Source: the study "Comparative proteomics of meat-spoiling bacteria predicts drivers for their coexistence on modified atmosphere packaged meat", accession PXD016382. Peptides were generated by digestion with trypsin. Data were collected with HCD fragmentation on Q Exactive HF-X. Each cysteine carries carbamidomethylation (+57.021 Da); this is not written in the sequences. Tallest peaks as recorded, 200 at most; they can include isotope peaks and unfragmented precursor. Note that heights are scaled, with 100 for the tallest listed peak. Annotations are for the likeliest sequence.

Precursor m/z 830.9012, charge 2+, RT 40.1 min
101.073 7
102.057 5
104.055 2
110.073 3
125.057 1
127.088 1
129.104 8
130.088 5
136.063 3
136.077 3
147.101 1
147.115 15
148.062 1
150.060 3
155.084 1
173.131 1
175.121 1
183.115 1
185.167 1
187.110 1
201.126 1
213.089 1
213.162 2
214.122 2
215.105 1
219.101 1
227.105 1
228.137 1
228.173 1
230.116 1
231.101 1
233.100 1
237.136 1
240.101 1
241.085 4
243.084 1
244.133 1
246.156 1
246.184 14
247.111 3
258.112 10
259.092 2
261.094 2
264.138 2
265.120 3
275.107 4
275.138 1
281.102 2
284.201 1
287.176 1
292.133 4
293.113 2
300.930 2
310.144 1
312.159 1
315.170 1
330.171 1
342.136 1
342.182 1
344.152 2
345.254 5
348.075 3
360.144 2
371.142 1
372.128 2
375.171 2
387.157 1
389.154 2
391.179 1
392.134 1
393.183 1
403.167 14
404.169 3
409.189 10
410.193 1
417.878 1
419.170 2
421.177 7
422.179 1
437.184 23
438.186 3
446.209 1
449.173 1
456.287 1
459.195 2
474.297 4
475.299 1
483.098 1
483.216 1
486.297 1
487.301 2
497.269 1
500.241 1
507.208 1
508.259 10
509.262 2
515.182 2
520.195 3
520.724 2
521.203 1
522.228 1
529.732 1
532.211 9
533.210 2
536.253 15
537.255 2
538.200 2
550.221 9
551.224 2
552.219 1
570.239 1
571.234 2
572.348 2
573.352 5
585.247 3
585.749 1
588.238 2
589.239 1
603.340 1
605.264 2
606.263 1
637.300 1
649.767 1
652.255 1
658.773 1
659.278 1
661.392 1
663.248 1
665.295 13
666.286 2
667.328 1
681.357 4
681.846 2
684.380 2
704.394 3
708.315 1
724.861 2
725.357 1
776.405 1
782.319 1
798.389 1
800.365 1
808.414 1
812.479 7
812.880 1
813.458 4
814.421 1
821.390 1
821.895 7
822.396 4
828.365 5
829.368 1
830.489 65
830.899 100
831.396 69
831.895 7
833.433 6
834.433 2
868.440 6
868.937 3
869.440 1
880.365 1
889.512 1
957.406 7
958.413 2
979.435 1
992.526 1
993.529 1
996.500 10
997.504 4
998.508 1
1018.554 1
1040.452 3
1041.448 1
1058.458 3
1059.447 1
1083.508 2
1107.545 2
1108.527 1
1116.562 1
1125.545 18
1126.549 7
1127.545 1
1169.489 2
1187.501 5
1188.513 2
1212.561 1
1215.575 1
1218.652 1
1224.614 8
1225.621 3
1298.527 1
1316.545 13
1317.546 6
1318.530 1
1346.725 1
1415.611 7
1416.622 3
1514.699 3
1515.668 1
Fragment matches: immonium Q at 101.073, immonium E at 102.057, immonium H at 110.073, y1-H2O at 129.104, y1-NH3 at 130.088, immonium Y at 136.077, y1 at 147.115, b2 at 213.089, y2-H2O at 228.173, int. ET at 231.101, int. HV at 237.136, y2 at 246.184, int. ETE-H2O at 342.136, y3 at 345.254, int. ETE at 360.144, a4 at 409.189, a4 isotope at 410.193, b4-H2O at 419.170, b4 at 437.184, b4 isotope at 438.186, y4-H2O at 456.287, y4 at 474.297, y4 isotope at 475.299, a5 at 508.259, a5 isotope at 509.262, b9-H2O++ at 520.724, b9++ at 529.732, b5 at 536.253, b5 isotope at 537.255, b10-H2O++ at 585.247, b10-H2O++ isotope at 585.749, y5 at 603.340, a6 at 637.300, b11-H2O++ at 649.767, b11++ at 658.773, b11++ isotope at 659.278, b6 at 665.295, y6 at 704.394, b12++ at 708.315, y12++ at 724.861, y12++ isotope at 725.357, a7 at 800.365, p-H2O++ at 821.895, p-H2O++ isotope at 822.396, b7 at 828.365, b7 isotope at 829.368, p++ at 830.899, p++ isotope at 831.396, p++ 2nd isotope at 831.895, y7 at 833.433, y7 isotope at 834.433, b8 at 957.406, b8 isotope at 958.413, y8 at 996.500, y8 isotope at 997.504, y8 2nd isotope at 998.508, b9-H2O at 1040.452, b9-H2O isotope at 1041.448, b9 at 1058.458, y9-NH3 at 1108.527, y9 at 1125.545, y9 isotope at 1126.549, y9 2nd isotope at 1127.545, b10-H2O at 1169.489, b10 at 1187.501, b10 isotope at 1188.513, y10 at 1224.614, y10 isotope at 1225.621, b11-H2O at 1298.527, b11 at 1316.545, b11 isotope at 1317.546, b12 at 1415.611, b12 isotope at 1416.622
Match: [Gln->pyro-Glu]-QTSHVEYETEEVVK
Probability correct: 99%
Alternatives: none found
Modified residues: cyclisation to pyroglutamate on the N-terminus
Monoisotopic mass: 1659.7628 Da
Precursor mass error: +15.1 ppm
Share of listed intensity explained: 61%
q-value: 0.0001
Species: Carnobacterium maltaromaticum
Precursor neutral mass: 1659.788 Da
Order not fixed by the main ion series: Q1-T2, S3-H4